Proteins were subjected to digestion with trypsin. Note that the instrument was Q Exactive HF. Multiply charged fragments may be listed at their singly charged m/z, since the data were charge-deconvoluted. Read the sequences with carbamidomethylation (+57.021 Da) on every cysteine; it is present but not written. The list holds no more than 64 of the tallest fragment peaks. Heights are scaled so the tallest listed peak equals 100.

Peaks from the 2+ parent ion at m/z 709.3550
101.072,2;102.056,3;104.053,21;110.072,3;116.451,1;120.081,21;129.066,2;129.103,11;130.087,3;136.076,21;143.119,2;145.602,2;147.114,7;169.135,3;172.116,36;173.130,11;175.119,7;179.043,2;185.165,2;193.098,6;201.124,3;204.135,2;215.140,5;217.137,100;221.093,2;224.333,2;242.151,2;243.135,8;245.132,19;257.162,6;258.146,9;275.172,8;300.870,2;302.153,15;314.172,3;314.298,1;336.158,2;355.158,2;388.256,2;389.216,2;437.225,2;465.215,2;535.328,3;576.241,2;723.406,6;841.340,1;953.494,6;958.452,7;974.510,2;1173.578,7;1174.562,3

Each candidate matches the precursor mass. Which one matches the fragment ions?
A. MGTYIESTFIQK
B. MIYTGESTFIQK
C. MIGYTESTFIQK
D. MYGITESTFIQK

MIGYTESTFIQK (C). The matched b and y ions number 5 for A, 7 for B, 10 for C and 7 for D.

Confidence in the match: 0.99
Fragment ions: 147.11 is y1, 275.17 is y2, 388.26 is y3, 535.33 is y4, 723.41 is y6, 953.49 is y8, 1173.58 is y10, 245.13 is b2, 302.15 is b3, 465.22 is b4, 129.10 is y1-18, 130.09 is y1-17, 257.16 is y2-18, 258.15 is y2-17, 217.14 is a2, 437.23 is a4, 193.10 is int GY-28, 221.09 is int GY, 242.15 is int IQ, 336.16 is int STF, 389.22 is int FIQ, 101.07 is imm. Q, 102.06 is imm. E, 104.05 is imm. M, 120.08 is imm. F, 136.08 is imm. Y